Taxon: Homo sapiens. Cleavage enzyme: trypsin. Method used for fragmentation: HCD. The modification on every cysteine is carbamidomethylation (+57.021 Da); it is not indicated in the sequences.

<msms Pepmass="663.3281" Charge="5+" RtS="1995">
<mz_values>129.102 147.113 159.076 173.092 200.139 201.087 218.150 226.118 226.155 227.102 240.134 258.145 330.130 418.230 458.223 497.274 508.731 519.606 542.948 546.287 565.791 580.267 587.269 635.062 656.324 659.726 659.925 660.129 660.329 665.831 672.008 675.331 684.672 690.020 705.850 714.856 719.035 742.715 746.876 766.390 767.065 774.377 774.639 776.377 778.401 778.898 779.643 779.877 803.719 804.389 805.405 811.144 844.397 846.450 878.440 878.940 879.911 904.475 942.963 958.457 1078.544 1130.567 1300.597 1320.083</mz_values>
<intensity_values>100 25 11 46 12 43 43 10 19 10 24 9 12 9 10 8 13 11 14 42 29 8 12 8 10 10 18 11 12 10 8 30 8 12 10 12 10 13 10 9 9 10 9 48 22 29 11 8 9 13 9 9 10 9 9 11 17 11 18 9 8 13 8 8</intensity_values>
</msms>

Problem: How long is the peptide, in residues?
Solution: It has 32 residues.

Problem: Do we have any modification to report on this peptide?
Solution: No modifications to list.

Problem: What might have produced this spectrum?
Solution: AEEKEGEKDAAAAKEEAPKAEPEKTEGAAEAK (99%)

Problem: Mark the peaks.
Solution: y1 at 147.113, y2 at 218.150, y4 at 418.230, y6 at 546.287, y7 at 675.331, y8 at 776.377, y9 at 904.475, y11 at 1130.567, y11^2 at 565.791, y13^2 at 665.831, y15^2 at 778.401, y16^3 at 542.948, y17^2 at 878.440, y18^2 at 942.963, y21^3 at 719.035, y22^3 at 742.715, y23^3 at 766.390, b2 at 201.087, b3 at 330.130, b4 at 458.223, b5 at 587.269, b9^2 at 508.731, b13 at 1300.597, b14^2 at 714.856, b23^3 at 803.719, y1-18 at 129.102, y2-18 at 200.139, y16-17^2 at 805.405, b14-18^2 at 705.850, a2 at 173.092, precursor-18^5 at 659.726, precursor-17^5 at 659.925, int(PK) at 226.155, int(EP) at 227.102, int(EK-18) at 240.134, int(EK) at 258.145, precursor-17^5 13C at 660.129, precursor-17^5 13C2 at 660.329, y15^2 13C at 778.898, y17^2 13C at 878.940

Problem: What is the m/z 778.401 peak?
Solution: The peak at m/z 778.401 comes from y15^2, that is, the last 15 residues (PKAEPEKTEGAAEAK), charge 2+.

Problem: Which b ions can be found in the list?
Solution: b2, b3, b4, b5, b9, b13, b14 and b23.